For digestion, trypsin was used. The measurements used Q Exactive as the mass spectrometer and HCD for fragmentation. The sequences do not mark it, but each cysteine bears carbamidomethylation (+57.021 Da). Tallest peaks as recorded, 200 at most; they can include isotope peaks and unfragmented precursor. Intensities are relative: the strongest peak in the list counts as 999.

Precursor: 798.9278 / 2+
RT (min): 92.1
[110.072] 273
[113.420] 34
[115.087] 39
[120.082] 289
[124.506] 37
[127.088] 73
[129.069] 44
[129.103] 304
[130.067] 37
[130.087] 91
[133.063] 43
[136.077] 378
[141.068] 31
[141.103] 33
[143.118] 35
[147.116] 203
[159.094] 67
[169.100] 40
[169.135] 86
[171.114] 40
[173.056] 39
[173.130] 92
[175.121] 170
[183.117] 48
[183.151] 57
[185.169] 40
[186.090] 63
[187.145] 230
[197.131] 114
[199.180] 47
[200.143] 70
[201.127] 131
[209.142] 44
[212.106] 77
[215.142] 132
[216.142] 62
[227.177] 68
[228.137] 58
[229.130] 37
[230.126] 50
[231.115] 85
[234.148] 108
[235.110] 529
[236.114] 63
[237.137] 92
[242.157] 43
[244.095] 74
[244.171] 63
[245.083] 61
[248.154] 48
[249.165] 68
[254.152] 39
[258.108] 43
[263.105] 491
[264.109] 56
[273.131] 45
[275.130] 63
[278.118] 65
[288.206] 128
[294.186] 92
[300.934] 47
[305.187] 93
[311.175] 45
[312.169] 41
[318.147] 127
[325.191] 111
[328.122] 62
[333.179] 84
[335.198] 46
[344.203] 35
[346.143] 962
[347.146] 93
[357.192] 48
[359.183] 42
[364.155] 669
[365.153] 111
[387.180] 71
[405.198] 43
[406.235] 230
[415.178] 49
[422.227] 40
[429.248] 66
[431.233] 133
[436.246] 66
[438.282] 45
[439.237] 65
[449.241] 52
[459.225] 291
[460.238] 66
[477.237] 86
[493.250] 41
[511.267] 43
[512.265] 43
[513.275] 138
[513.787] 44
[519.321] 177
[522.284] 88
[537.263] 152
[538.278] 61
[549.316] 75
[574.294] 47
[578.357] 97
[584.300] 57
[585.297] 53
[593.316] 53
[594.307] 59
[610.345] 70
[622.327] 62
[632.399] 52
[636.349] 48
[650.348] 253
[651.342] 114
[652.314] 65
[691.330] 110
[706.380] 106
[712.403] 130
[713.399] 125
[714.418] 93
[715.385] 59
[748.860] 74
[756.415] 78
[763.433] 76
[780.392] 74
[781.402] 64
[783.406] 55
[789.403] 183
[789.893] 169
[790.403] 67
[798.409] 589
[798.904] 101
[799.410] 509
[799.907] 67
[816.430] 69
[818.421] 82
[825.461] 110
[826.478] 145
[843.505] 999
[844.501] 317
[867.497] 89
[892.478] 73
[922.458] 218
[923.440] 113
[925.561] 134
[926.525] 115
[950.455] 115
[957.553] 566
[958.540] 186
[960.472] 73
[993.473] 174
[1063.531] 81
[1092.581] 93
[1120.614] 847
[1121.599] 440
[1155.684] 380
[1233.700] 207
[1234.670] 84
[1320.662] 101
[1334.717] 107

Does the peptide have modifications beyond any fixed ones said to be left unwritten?
None to report.

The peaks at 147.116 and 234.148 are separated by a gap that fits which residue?
The separation is 87.032, consistent with serine (S) at residue mass 87.032.

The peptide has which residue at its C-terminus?
Lysine, i.e. K.

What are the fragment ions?
y1 at 147.116; y2 at 234.148; y3 at 305.187; y4 at 406.235; y5 at 519.321; y8 at 843.505; y9 at 957.553; y10 at 1120.614; y11 at 1233.700; b2 at 263.105; b3 at 364.155; b4 at 477.237; y1-H2O at 129.103; y1-NH3 at 130.087; y8-NH3 at 826.478; b3-H2O at 346.143; a2 at 235.110; int TI-CO at 187.145; int TI-H2O at 197.131; int NL-CO at 200.143; int NP at 212.106; int TI at 215.142; int LL at 227.177; int NL at 228.137; int YN at 278.118; int PNL at 325.191; int NPNL at 439.237; F immonium at 120.082; Y immonium at 136.077; a2 isotope at 236.114; b2 isotope at 264.109; b3-H2O isotope at 347.146; y8 isotope at 844.501

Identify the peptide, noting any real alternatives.
DFTIYNPNLLTASK
Chance of being right: 0.99

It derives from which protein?
Vang-like protein 1 (VANGL1, Q8TAA9), residues 286 to 299.